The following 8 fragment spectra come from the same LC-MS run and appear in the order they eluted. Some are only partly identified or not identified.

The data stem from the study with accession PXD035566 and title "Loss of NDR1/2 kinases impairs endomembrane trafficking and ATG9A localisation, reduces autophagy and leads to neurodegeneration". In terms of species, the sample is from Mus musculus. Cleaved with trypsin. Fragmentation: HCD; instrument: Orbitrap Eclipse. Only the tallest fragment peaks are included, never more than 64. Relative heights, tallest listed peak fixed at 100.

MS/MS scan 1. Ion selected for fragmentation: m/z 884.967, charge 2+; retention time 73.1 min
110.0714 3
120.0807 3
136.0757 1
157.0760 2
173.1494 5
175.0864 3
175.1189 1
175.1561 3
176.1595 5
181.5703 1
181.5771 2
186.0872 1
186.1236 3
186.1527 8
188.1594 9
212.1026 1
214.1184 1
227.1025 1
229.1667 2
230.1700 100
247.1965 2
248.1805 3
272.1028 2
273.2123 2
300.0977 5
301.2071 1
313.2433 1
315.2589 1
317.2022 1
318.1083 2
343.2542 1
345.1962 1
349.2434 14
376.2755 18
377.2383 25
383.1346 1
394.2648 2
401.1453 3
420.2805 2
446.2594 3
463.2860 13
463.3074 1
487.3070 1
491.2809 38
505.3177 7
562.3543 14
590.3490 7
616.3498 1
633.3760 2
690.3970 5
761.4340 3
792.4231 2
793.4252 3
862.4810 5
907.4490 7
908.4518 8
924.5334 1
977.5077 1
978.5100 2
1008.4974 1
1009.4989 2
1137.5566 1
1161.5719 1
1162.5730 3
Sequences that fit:
  (tmt)-FNVW(ox)DTAGQEK(tmt) (90%)
Modifications: a TMT 6/10/11-plex tag on the N-terminus, oxidation on W4 and a TMT 6/10/11-plex tag on K11
Bond coverage: 10 of 10
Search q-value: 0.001
Peak labels: 376.2755 y1 +K(tmt) | 505.3177 y2 +E | 633.3760 y3 +Q | 690.3970 y4 +G | 761.4340 y5 +A | 862.4810 y6 +T | 977.5077 y7 +D | 377.2383 b1 +(tmt)-F | 491.2809 b2 +N | 590.3490 b3 +V | 792.4231 b4 +W(ox) | 907.4490 b5 +D | 1008.4974 b6 +T | 487.3070 y2-18 | 616.3498 y3-17 | 1161.5719 y8-18 | 349.2434 a1 | 463.2860 a2 | 562.3543 a3 | 186.0872 int GQ | 186.1236 int NV-28 | 214.1184 int NV | 318.1083 int W(ox)D | 120.0807 imm(F) | 230.1700 tag ion | 793.4252 b4 iso1

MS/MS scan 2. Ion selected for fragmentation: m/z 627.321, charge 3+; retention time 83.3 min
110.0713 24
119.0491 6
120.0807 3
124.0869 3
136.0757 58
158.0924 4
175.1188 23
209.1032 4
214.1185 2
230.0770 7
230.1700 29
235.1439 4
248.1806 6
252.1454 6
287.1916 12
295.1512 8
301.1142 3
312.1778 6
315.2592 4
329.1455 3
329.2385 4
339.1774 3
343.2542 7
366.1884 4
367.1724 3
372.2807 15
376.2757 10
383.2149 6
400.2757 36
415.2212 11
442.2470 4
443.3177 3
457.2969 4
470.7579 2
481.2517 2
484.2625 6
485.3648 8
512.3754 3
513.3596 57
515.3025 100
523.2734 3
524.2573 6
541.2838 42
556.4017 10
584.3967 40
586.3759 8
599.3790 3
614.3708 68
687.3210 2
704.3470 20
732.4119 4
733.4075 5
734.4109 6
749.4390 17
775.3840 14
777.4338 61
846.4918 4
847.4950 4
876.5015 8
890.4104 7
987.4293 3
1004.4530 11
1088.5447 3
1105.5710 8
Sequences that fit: unassigned

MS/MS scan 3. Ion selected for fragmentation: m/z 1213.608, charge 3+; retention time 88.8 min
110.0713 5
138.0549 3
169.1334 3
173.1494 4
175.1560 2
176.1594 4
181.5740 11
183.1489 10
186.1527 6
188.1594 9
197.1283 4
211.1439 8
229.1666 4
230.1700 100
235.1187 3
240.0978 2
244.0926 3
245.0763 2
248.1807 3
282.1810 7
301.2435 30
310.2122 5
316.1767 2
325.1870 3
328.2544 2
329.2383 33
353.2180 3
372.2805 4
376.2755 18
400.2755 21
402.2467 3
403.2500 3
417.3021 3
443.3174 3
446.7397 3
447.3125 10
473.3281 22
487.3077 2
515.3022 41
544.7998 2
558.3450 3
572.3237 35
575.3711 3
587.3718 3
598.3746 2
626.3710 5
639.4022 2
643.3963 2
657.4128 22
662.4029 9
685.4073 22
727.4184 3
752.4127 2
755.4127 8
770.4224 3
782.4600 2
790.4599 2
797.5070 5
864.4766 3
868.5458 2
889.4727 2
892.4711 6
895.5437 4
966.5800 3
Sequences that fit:
  (tmt)-VADGLPLAASM(ox)QEDEQSGRDLQQYQSQAK(tmt) at M+1 (80%)
  anything else (20%)
Peak labels: 376.2755 y1 +K(tmt) | 447.3125 y2 +A | 575.3711 y3 +Q | 662.4029 y4 +S | 790.4599 y5 +Q | 329.2383 b1 +(tmt)-V | 400.2755 b2 +A | 515.3022 b3 +D | 572.3237 b4 +G | 685.4073 b5 +L | 782.4600 b6 +P | 895.5437 b7 +L | 966.5800 b8 +A | 558.3450 y3-17 | 301.2435 a1 | 372.2805 a2 | 487.3077 a3 | 657.4128 a5 | 183.1489 int LP-28 | 211.1439 int LP | 244.0926 int ADG | 245.0763 int ED | 282.1810 int PLA | 353.2180 int PLAA | 230.1700 tag ion

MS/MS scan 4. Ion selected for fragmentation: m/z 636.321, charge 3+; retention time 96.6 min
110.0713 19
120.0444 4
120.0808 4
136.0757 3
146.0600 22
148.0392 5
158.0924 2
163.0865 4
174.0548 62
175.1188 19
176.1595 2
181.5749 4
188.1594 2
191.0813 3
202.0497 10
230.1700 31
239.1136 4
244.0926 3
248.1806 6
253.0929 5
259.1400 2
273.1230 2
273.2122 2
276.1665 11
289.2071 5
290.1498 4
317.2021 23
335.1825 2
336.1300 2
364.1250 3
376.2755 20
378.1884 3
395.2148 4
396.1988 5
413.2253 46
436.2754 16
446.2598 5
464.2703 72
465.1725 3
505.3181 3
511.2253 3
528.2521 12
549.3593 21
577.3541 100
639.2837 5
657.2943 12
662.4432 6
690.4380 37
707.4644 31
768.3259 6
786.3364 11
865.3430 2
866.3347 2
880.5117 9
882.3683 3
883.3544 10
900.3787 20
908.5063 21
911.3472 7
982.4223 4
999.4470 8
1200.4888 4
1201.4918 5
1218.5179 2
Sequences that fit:
  (tmt)-SFLIW(diox)VNEEDHTR (90%)
Modifications: a TMT 6/10/11-plex tag on the N-terminus and dioxidation on W5
Bond coverage: 12 of 12
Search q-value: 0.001
Organism: Mus musculus
Peak labels: 175.1188 y1 +R | 276.1665 y2 +T | 413.2253 y3 +H | 528.2521 y4 +D | 657.2943 y5 +E | 786.3364 y6 +E | 900.3787 y7 +N | 999.4470 y8 +V | 317.2021 b1 +(tmt)-S | 464.2703 b2 +F | 577.3541 b3 +L | 690.4380 b4 +I | 908.5063 b5 +W(diox) | 158.0924 y1-17 | 259.1400 y2-17 | 395.2148 y3-18 | 396.1988 y3-17 | 511.2253 y4-17 | 639.2837 y5-18 | 768.3259 y6-18 | 882.3683 y7-18 | 883.3544 y7-17 | 982.4223 y8-17 | 1200.4888 y9-17 | 446.2598 b2-18 | 289.2071 a1 | 436.2754 a2 | 549.3593 a3 | 662.4432 a4 | 880.5117 a5 | 239.1136 int HT | 244.0926 int NE | 253.0929 int DH | 110.0713 imm(H) | 120.0808 imm(F) | 230.1700 tag ion | 1201.4918 y9-17 iso1

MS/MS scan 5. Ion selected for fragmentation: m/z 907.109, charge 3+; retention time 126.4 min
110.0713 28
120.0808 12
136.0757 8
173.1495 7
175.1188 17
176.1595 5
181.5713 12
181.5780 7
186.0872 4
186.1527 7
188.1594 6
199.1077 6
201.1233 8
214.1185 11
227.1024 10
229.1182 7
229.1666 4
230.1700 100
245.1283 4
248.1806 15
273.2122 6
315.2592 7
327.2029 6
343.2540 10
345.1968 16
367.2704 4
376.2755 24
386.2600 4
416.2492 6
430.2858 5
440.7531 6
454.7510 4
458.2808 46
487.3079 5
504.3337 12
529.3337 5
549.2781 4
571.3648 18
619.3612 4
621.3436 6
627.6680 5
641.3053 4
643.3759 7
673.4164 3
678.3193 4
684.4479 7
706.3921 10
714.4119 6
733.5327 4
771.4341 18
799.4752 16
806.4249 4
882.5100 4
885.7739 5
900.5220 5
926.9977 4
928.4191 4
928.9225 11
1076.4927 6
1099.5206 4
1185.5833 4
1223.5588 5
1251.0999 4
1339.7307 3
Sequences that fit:
  (tmt)-LDILDTAGQEEFGAMREQYM(ox)R at M+1 (50%)
  (tmt)-LDILDTAGQEEFGAM(ox)REQYMR at M+1 (35%)
Too few site-determining ions to place the modification firmly.
Peak labels, taking the likeliest candidate: 175.1188 y1 +R | 343.2540 b1 +(tmt)-L | 458.2808 b2 +D | 571.3648 b3 +I | 684.4479 b4 +L | 799.4752 b5 +D | 900.5220 b6 +T | 549.2781 y4-64 | 678.3193 y5-64 | 882.5100 b6-18 | 315.2592 a1 | 430.2858 a2 | 120.0808 imm(F) | 136.0757 imm(Y) | 230.1700 tag ion

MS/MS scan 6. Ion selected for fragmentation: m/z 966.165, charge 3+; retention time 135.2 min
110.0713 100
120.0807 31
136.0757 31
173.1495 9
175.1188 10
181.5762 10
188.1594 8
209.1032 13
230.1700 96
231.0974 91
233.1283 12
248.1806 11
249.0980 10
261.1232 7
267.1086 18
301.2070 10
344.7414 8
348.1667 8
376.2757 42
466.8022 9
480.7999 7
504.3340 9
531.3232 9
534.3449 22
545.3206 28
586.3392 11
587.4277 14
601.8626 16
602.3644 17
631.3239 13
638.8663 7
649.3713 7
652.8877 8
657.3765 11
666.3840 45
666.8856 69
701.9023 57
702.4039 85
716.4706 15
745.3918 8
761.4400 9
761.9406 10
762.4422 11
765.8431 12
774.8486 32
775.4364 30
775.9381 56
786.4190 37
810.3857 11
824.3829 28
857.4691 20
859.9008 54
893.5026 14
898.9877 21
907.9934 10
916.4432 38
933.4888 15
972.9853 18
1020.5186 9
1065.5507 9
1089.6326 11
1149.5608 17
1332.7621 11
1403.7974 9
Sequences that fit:
  (tmt)-K(tmt)EPFELEAFYTNLHEVPYPD (85%)
  anything else (15%)
Modifications: a TMT 6/10/11-plex tag on the N-terminus and a TMT 6/10/11-plex tag on K1
Bond coverage: 9 of 19
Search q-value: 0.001
Organism: Mus musculus
Peak labels: 231.0974 y2 +PD | 587.4277 b1 +(tmt)-K(tmt) | 716.4706 b2 +E | 480.7999 b4^2 +PF | 1089.6326 b5 +E | 545.3206 b5^2 | 601.8626 b6^2 +L | 666.3840 b7^2 +E | 701.9023 b8^2 +A | 775.4364 b9^2 +F | 774.8486 y13-17^2 | 657.3765 b7-18^2 | 110.0713 imm(H) | 120.0807 imm(F) | 136.0757 imm(Y) | 230.1700 tag ion | 602.3644 b6^2 iso1 | 666.8856 b7^2 iso1 | 702.4039 b8^2 iso1 | 775.9381 b9^2 iso1

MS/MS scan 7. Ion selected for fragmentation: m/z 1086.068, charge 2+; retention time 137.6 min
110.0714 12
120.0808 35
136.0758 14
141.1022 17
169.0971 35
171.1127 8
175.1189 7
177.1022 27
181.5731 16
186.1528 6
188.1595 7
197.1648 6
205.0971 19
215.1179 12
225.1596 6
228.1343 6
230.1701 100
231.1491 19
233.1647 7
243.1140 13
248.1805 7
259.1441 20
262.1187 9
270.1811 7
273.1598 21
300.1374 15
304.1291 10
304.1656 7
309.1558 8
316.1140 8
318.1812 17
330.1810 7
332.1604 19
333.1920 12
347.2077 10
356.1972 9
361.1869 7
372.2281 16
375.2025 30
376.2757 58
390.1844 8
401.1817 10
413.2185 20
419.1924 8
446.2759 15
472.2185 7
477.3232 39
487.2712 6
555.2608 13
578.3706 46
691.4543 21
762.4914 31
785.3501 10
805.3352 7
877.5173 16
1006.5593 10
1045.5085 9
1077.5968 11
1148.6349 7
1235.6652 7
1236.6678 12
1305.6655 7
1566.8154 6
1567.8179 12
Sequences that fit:
  GFLGVMPAYSAAEDALTTK(tmt) (99%)
Modifications: a TMT 6/10/11-plex tag on K19
Bond coverage: 14 of 18
Organism: Mus musculus
Peak labels: 376.2757 y1 +K(tmt) | 477.3232 y2 +T | 578.3706 y3 +T | 691.4543 y4 +L | 762.4914 y5 +A | 877.5173 y6 +D | 1006.5593 y7 +E | 1077.5968 y8 +A | 1148.6349 y9 +A | 1235.6652 y10 +S | 1566.8154 y13 +PAY | 205.0971 b2 +GF | 318.1812 b3 +L | 375.2025 b4 +G | 177.1022 a2 | 347.2077 a4 | 270.1811 int LGV | 300.1374 int MPA | 316.1140 int AED | 332.1604 int PAY | 419.1924 int PAYS | 120.0808 imm(F) | 136.0758 imm(Y) | 230.1701 tag ion

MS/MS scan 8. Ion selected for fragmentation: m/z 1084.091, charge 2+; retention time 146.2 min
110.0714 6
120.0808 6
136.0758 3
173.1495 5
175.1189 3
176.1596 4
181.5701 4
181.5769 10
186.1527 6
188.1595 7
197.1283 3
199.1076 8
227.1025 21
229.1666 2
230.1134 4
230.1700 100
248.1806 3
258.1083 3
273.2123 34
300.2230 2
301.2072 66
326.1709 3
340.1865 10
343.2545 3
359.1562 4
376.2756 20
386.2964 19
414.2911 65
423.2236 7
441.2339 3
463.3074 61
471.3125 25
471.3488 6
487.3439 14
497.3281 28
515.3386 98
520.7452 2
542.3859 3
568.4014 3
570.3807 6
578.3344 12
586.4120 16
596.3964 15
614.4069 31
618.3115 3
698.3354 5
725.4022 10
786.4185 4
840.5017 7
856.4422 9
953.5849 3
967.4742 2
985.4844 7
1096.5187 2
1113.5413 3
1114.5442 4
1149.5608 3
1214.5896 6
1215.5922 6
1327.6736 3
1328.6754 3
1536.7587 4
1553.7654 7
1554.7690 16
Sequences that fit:
  (tmt)-ALTVPELTQQ(deam)MFDSK(tmt) (98%)
Modifications: a TMT 6/10/11-plex tag on the N-terminus, deamidation on Q10 and a TMT 6/10/11-plex tag on K15
Bond coverage: 13 of 14
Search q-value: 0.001
Peak labels: 376.2756 y1 +K(tmt) | 463.3074 y2 +S | 578.3344 y3 +D | 725.4022 y4 +F | 856.4422 y5 +M | 985.4844 y6 +Q(deam) | 1113.5413 y7 +Q | 1214.5896 y8 +T | 1327.6736 y9 +L | 1553.7654 y11 +PE | 301.2072 b1 +(tmt)-A | 414.2911 b2 +L | 515.3386 b3 +T | 614.4069 b4 +V | 840.5017 b6 +PE | 953.5849 b7 +L | 967.4742 y6-18 | 1096.5187 y7-17 | 497.3281 b3-18 | 596.3964 b4-18 | 273.2123 a1 | 386.2964 a2 | 487.3439 a3 | 586.4120 a4 | 197.1283 int VP | 199.1076 int PE-28 | 227.1025 int PE | 230.1134 int TQ | 258.1083 int QQ(deam) | 326.1709 int VPE | 340.1865 int PEL | 359.1562 int TQQ(deam) | 441.2339 int PELT | 698.3354 int PELTQQ(deam) | 120.0808 imm(F) | 230.1700 tag ion | 1114.5442 y7 iso1 | 1215.5922 y8 iso1 | 1328.6754 y9 iso1